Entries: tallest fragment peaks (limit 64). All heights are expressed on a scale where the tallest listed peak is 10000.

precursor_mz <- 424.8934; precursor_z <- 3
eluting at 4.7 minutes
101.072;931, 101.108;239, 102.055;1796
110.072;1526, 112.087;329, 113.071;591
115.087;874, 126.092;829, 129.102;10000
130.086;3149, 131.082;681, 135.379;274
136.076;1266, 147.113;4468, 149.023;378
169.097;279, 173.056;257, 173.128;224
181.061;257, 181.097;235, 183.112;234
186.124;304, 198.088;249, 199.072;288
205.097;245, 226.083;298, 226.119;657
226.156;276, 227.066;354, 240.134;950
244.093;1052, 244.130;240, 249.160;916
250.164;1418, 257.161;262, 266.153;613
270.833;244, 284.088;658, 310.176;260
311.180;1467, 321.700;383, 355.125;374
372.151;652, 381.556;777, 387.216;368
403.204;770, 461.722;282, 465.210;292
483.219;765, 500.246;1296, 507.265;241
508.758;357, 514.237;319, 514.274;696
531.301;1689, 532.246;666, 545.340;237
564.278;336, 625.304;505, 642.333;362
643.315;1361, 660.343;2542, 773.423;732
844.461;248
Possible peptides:
  KQDGAIENRNK [high, 99%]
Monoisotopic mass: 1271.6582 Da
Precursor mass error: +0.1 ppm
Bonds covered: 7 of 10
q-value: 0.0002
Organism: Mus musculus
Order not shown by the fragments: K1-Q2, D3-G4, N8-R9
Interpreted peaks: 147.11: y1 +K, 131.08: y2^2 +N, 531.30: y4 +NR, 266.15: y4^2, 660.34: y5 +E, 773.42: y6 +I, 387.22: y6^2, 844.46: y7 +A, 508.76: y9^2 +DG, 257.16: b2 +KQ, 500.25: b5 +DGA, 129.10: y1-H2O, 130.09: y1-NH3, 244.13: y2-NH3, 514.27: y4-NH3, 642.33: y5-H2O, 643.32: y5-NH3, 564.28: y10-NH3^2, 240.13: b2-NH3, 483.22: b5-NH3, 101.11: a1, 244.09: internal DGA, 372.15: internal QDGA, 514.24: internal ENRN, 101.07: Imm-Q, 102.06: Imm-E, 112.09: Imm-R-NH3

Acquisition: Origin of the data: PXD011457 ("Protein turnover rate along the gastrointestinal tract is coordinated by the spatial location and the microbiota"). In terms of species, the sample is from Mus musculus. The study measures protein turnover and expression of intestinal epithelial cell proteins in mice by in vivo stable isotope labelling over time. Five intestinal segments are compared, and germ-free mice are compared with conventionally raised mice. Sample details: fraction: SAX fraction pH 11. The protease here was trypsin. Dissociation method: HCD.